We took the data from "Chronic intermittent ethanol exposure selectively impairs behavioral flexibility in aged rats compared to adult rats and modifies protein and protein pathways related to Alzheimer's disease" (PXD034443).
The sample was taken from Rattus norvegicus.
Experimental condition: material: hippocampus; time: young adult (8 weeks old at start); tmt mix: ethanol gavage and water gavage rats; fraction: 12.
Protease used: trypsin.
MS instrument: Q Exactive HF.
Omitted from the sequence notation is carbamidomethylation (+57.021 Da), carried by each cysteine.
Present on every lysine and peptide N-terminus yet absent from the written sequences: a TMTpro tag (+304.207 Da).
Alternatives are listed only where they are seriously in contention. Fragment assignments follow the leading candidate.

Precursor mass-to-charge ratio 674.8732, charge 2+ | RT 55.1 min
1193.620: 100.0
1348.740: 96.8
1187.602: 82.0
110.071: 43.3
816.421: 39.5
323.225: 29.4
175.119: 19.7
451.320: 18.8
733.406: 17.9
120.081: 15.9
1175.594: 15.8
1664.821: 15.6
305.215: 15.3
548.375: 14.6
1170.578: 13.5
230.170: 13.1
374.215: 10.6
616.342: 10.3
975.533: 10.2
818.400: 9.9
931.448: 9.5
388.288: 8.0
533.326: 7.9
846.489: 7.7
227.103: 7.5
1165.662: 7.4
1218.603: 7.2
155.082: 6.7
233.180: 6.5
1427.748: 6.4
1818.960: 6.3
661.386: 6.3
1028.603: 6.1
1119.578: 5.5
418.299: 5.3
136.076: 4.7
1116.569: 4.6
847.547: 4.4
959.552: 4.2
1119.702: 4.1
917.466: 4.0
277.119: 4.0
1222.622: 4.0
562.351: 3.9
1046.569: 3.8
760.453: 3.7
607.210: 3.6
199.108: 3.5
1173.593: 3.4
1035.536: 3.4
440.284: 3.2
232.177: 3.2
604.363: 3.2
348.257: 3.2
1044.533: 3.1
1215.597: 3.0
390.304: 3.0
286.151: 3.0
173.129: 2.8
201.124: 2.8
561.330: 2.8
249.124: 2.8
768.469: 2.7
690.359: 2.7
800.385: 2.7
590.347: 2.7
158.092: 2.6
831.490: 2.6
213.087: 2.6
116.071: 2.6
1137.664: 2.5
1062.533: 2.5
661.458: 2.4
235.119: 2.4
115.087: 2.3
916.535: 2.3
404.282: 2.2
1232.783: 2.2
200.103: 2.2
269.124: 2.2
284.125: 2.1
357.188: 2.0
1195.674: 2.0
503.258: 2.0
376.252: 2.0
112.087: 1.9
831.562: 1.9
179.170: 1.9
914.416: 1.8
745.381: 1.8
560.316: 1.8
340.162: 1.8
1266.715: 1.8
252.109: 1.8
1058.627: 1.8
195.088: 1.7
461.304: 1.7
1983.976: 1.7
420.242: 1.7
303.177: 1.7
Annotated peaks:
immonium R-NH3: 112.09
y1-NH3: 158.09
y1: 175.12
y2-NH3: 286.15
y2: 303.18
intact tag: 305.22
y3-NH3: 357.19
y3: 374.22
a1: 390.30
b1: 418.30
y4: 503.26
b2: 533.33
b3: 604.36
y5: 616.34
b4: 733.41
y6: 745.38
y7: 816.42
b5: 846.49
y8-NH3: 914.42
y8: 931.45
b6: 975.53
b7: 1046.57
precursor: 1348.74
Candidate sequences: {"LDAELEAQR": "99%"}
Modified residues: only the fixed ones
Calculated monoisotopic mass: 1347.7319 Da
Bond coverage: 8 of 8
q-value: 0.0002
Protein match: Synemin (Synm, G3V9G5)
Protein's organism: Rattus norvegicus
Order not shown by the fragments: none